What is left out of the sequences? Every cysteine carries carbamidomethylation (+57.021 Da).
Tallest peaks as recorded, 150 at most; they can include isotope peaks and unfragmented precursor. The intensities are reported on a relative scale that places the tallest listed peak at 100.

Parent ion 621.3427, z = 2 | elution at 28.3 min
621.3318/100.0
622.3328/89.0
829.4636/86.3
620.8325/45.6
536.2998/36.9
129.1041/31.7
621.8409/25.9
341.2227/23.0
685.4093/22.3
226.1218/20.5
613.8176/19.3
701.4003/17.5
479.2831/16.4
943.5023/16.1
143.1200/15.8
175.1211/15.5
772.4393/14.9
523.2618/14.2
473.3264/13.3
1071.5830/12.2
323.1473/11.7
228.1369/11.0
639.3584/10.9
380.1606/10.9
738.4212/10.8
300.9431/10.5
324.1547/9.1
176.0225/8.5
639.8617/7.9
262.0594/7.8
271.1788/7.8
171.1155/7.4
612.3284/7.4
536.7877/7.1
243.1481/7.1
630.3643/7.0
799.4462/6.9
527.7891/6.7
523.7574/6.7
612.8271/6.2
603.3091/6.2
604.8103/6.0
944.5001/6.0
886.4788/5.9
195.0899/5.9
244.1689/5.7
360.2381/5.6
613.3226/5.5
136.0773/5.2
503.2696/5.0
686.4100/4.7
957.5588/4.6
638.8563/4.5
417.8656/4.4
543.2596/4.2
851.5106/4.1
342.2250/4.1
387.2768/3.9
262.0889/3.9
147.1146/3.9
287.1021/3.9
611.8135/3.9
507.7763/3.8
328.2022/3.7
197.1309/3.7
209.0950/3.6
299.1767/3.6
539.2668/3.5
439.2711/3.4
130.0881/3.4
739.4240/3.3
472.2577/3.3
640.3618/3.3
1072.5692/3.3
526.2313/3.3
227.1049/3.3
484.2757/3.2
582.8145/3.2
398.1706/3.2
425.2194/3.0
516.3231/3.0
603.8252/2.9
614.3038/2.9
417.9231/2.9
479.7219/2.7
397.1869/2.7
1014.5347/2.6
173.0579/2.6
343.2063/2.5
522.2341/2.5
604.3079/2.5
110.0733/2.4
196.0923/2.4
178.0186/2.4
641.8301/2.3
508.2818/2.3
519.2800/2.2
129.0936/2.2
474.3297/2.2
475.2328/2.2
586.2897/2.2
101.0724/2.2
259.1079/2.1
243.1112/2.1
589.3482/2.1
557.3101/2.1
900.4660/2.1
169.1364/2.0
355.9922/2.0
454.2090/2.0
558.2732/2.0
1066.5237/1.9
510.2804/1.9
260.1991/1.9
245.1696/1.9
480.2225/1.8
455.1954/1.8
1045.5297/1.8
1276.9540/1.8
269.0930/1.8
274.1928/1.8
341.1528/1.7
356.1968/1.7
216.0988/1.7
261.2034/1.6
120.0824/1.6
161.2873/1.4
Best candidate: GLGAGSNPDIGRK
ID confidence: 99%
Modifications: none; Theoretical neutral mass: 1240.6524 Da; Cleavages seen: 9 of 12; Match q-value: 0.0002; Protein: Cell division protein FtsZ (ftsZ, A0AAW9K2R4); Position in protein: 68-80; Taxon: Carnobacterium maltaromaticum; Precursor neutral mass: 1240.671 Da
Ions assigned: {"129.1041": "y1-H2O", "130.0881": "y1-NH3", "143.1200": "a2", "147.1146": "y1", "171.1155": "b2", "228.1369": "b3", "271.1788": "a4", "299.1767": "b4", "328.2022": "a5", "343.2063": "y6++", "356.1968": "b5", "360.2381": "y3", "425.2194": "b6-H2O", "472.2577": "y9++", "473.3264": "y4", "474.3297": "y4 13C", "507.7763": "y10++", "508.2818": "y10++ 13C", "539.2668": "b7-H2O", "612.3284": "precursor-H2O++", "612.8271": "precursor-H2O++ 13C", "685.4093": "y6", "686.4100": "y6 13C", "799.4462": "y7", "886.4788": "y8", "943.5023": "y9", "944.5001": "y9 13C", "1014.5347": "y10", "1071.5830": "y11"}

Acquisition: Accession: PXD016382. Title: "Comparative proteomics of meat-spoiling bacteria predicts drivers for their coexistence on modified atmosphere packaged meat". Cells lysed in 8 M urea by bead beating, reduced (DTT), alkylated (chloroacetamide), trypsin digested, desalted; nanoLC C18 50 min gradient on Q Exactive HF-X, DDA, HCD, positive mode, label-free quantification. The peptides result from digestion with trypsin. For these measurements the instrument was Q Exactive HF-X and fragmentation was done by HCD.